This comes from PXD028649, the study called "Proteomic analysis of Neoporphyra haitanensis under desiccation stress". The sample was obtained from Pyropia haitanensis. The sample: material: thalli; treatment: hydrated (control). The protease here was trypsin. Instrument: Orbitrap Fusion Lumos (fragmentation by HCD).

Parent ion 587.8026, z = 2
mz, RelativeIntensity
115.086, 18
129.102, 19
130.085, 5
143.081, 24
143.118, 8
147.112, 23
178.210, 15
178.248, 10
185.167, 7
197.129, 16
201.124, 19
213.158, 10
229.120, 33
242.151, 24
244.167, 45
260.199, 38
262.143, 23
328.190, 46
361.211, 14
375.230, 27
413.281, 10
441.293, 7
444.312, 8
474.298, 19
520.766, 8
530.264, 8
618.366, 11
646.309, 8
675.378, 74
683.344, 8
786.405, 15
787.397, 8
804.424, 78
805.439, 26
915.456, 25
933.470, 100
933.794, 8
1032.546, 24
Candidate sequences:
1) AAVEEGGSLVDK | 99%
Chemical formula: C49H83N13O20 | Bond coverage: 8 of 11 | Stretches of unproven order: G6-S8
Marked peaks:
* 147.112 = y1
* 262.143 = y2
* 361.211 = y3
* 474.298 = y4
* 675.378 = y7
* 804.424 = y8
* 933.470 = y9
* 1032.546 = y10
* 143.081 = b2
* 242.151 = b3
* 129.102 = y1-H2O
* 130.085 = y1-NH3
* 786.405 = y8-H2O
* 787.397 = y8-NH3
* 915.456 = y9-H2O
* 115.086 = a2
* 201.124 = internal SL
* 229.120 = internal VE
* 328.190 = internal LVD